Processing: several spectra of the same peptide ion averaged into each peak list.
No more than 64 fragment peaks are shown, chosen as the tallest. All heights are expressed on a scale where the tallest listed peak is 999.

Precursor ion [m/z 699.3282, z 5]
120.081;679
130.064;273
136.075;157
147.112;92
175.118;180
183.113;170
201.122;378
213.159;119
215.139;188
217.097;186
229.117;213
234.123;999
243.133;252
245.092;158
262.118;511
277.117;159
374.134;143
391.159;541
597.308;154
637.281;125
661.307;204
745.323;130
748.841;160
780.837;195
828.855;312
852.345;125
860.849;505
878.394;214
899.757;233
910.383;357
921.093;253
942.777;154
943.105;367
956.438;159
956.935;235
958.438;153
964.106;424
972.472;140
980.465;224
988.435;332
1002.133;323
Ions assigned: 175.118 = y1 | 661.307 = y5 | 637.281 = y10(2+) | 745.323 = y12(2+) | 780.837 = y13(2+) | 860.849 = y14(2+) | 910.383 = y15(2+) | 988.435 = y17(2+) | 921.093 = y25(3+) | 964.106 = y26(3+) | 262.118 = b2 | 391.159 = b3 | 597.308 = y5-64 | 748.841 = y13-64(2+) | 828.855 = y14-64(2+) | 852.345 = y14-17(2+) | 878.394 = y15-64(2+) | 956.438 = y17-64(2+) | 245.092 = b2-17 | 374.134 = b3-17 | 234.123 = a2 | 183.113 = int. TV-18 | 201.122 = int. TV | 213.159 = int. VL | 215.139 = int. LE-28 | 229.117 = int. EV | 243.133 = int. LE | 277.117 = int. FE | 120.081 = imm F | 956.935 = y17-64(2+) 13C
Peptide call: NFEVLESSRPGTTVGVVC(cam)ATDRDEPDTM(ox)HTR 90%
Elemental formula: C143H230N44O54S2
Intensity explained: 79%
Backbone bonds with an ion: 12 of 30
Residues the ladder does not order: N1-F2, V4-L5, S7-V14, G15-V16, T20-D21, R22-D26, T27-T30

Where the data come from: The sample was taken from Homo sapiens. Fragmentation was carried out by HCD.